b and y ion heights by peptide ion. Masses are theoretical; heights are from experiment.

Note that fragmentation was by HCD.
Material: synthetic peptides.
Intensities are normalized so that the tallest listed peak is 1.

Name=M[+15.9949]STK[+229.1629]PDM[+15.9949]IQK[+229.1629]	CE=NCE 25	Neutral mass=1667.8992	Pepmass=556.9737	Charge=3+
mz           I(rel)       assignment
--------------------------------------
235.07       0.05         b2
347.19       0.26         b4²⁺
376.28       0.32         y1
453.23       0.05         b6²⁺
488.77       1.00         y6²⁺
504.33       0.47         y2
526.75       0.32         b7²⁺
583.29       0.21         b8²⁺
617.42       0.16         y3
647.32       0.05         b9²⁺
667.40       0.16         y7²⁺
693.38       0.53         b4
717.92       0.16         y8²⁺
976.53       0.26         y6
END

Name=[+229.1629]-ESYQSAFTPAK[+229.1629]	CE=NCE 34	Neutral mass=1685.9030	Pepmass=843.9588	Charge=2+
mz           I(rel)       assignment
--------------------------------------
359.21       0.41         b1
376.28       0.49         y1
446.24       0.39         b2
447.31       0.09         y2
544.37       1.00         y3
609.31       0.27         b3
645.41       0.27         y4
737.37       0.43         b4
792.48       0.13         y5
824.40       0.42         b5
863.52       0.09         y6
895.44       0.41         b6
950.55       0.12         y7
1042.50      0.31         b7
1078.61      0.05         y8
1143.55      0.18         b8
1241.67      0.02         y9
1311.64      0.03         b10
1328.70      0.04         y10
END

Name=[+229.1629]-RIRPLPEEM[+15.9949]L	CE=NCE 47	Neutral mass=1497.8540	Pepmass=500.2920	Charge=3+
mz           I(rel)       assignment
--------------------------------------
132.10       0.29         y1
193.64       0.08         b1²⁺
279.14       0.06         y2
328.23       0.15         b3²⁺
376.76       0.10         b4²⁺
386.27       0.18         b1
433.30       0.45         b5²⁺
481.83       0.27         b6²⁺
499.36       0.05         b2
546.35       1.00         b7²⁺
610.87       0.38         b8²⁺
655.46       0.06         b3
END

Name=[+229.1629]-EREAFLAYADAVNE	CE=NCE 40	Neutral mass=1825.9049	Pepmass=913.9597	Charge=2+
mz           I(rel)       assignment
--------------------------------------
148.06       0.07         y1
262.10       0.22         y2
359.21       0.06         b1
515.31       0.06         b2
523.80       0.59         b7²⁺
605.33       0.29         b8²⁺
640.85       0.13         b9²⁺
644.36       0.03         b3
698.36       1.00         b10²⁺
715.39       0.03         b4
733.88       0.07         b11²⁺
862.46       0.06         b5
975.55       0.07         b6
1046.58      0.14         b7
1209.65      0.02         b8
1395.71      0.05         b10
END

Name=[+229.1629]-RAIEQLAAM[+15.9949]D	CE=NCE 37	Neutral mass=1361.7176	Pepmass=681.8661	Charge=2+
mz           I(rel)       assignment
--------------------------------------
134.04       0.02         y1
281.08       0.25         y2
352.12       0.07         y3
386.27       0.05         b1
414.25       0.52         b5²⁺
423.15       0.01         y4
470.79       0.63         b6²⁺
506.31       1.00         b7²⁺
541.83       0.55         b8²⁺
570.39       0.02         b3
615.35       0.04         b9²⁺
699.44       0.12         b4
827.49       0.18         b5
940.58       0.11         b6
1011.61      0.15         b7
1082.65      0.08         b8
END

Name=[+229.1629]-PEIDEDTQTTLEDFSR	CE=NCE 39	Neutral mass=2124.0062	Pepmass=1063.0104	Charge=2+
mz           I(rel)       assignment
--------------------------------------
175.12       0.38         y1
262.15       0.07         y2
409.22       1.00         y3
456.27       0.66         b2
524.25       0.28         y4
569.35       0.17         b3
653.29       0.08         y5
684.38       0.47         b4
766.37       0.07         y6
813.42       0.10         b5
867.42       0.05         y7
928.45       0.42         b6
968.47       0.05         y8
1029.49      0.12         b7
1096.53      0.03         y9
1157.55      0.10         b8
1197.57      0.31         y10
1258.60      0.02         b9
1312.60      0.04         y11
1441.64      0.10         y12
1556.67      0.05         y13
END

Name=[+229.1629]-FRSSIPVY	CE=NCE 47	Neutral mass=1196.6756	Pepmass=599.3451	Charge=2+
mz           I(rel)       assignment
--------------------------------------
182.08       0.21         y1
281.15       0.21         y2
354.21       1.00         b4²⁺
377.24       0.29         b1
378.20       0.08         y3
410.75       0.12         b5²⁺
459.27       0.28         b6²⁺
508.81       0.02         b7²⁺
533.34       0.15         b2
620.37       0.13         b3
707.40       0.44         b4
820.49       0.14         b5
917.54       0.01         b6
END

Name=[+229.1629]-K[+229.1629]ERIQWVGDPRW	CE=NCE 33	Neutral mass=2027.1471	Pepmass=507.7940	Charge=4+
mz           I(rel)       assignment
--------------------------------------
371.91       0.01         b5³⁺
433.94       0.02         b6³⁺
458.25       0.40         y3
466.96       0.03         b7³⁺
485.97       0.02         b8³⁺
524.31       1.00         b9³⁺
557.36       0.02         b5²⁺
650.40       0.01         b6²⁺
END

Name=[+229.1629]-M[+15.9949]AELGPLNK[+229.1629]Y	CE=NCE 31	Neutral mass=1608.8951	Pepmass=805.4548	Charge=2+
mz           I(rel)       assignment
--------------------------------------
377.21       0.23         b1
432.26       0.02         y5²⁺
448.24       0.09         b2
539.34       0.25         y2
577.29       0.33         b3
653.38       0.35         y3
690.37       0.25         b4
714.92       0.26         b9²⁺
747.39       0.19         b5
766.47       0.10         y4
863.52       0.62         y5
920.54       1.00         y6
957.53       0.06         b7
1033.62      0.53         y7
1071.57      0.04         b8
1162.67      0.26         y8
1233.70      0.46         y9
END